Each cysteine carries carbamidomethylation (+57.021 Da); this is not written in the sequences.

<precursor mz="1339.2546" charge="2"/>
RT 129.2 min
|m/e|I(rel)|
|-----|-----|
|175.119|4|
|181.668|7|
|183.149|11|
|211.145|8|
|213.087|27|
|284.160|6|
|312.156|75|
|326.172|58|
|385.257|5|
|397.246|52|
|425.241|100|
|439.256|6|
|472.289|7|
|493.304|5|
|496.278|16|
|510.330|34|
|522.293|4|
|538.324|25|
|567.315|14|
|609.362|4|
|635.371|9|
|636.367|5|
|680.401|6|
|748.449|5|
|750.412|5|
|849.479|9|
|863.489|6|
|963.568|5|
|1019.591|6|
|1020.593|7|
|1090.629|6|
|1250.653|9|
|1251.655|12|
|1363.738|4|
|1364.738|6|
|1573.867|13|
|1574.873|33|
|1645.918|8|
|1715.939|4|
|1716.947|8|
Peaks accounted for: y1 +R = 175.119; y3 +PL = 385.257; y4 +S = 472.289; y7 +TLY = 849.479; y9 +GI = 1019.591; y10 +A = 1090.629; y11 +C = 1250.653; y12 +L = 1363.738; y14 +PL = 1573.867; b2 +IP = 211.145; b3 +D = 326.172; b4 +V = 425.241; b5 +L = 538.324; b6 +P = 635.371; b8 +LD = 863.489; b17 = 1715.939; a2 = 183.149; a4 = 397.246; a5 = 510.330; int. PD = 213.087; int. PDV = 312.156; int. LPLD = 439.256; int. PLDVA = 496.278; int. PDVLP = 522.293; int. PLDVAA = 567.315; y9 iso1 = 1020.593; y11 iso1 = 1251.655; y12 iso1 = 1364.738; b17 iso1 = 1716.947
Ranked matches:
  IPDVLPLDVAAPLLCAGITLYSPLR	0.99
PTMs: only the fixed ones; Matched intensity: 86%; Bonds covered: 16 of 24; Organism: Mycobacterium tuberculosis; Precursor neutral mass: 2676.495 Da; Residues the ladder does not order: I1-P2, L7-D8, V9-A11, P12-L13, T19-Y21, P23-L24

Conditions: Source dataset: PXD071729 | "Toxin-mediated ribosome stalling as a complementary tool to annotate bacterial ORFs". The material is from Mycobacterium tuberculosis H37Rv. The proteins underwent trypsin digestion. The experiment used Orbitrap Eclipse as its mass spectrometer.